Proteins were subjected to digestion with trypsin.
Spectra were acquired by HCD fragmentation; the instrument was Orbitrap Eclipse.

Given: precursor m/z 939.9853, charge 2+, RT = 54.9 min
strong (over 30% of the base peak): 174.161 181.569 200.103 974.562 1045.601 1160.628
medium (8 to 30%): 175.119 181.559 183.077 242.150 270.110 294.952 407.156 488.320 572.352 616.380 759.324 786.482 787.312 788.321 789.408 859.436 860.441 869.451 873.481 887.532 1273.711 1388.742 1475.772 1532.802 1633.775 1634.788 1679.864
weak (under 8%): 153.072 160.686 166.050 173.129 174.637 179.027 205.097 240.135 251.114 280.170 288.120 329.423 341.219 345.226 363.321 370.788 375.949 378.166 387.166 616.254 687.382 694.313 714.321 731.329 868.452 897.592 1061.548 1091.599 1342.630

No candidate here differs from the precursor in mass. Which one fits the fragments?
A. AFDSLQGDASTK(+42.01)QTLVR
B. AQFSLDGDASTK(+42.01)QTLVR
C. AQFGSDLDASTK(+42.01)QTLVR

Choose C, AQFGSDLDASTK(+42.01)QTLVR.

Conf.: confident
Explained peaks:
175.119	y1
183.077	b2-17
200.103	b2
387.166	b4-17
407.156	int(FGSD)
488.320	y4
616.380	y5
786.482	y6
887.532	y7
974.562	y8
1045.601	y9
1160.628	y10
1273.711	y11
1388.742	y12
1475.772	y13
1532.802	y14
1679.864	y15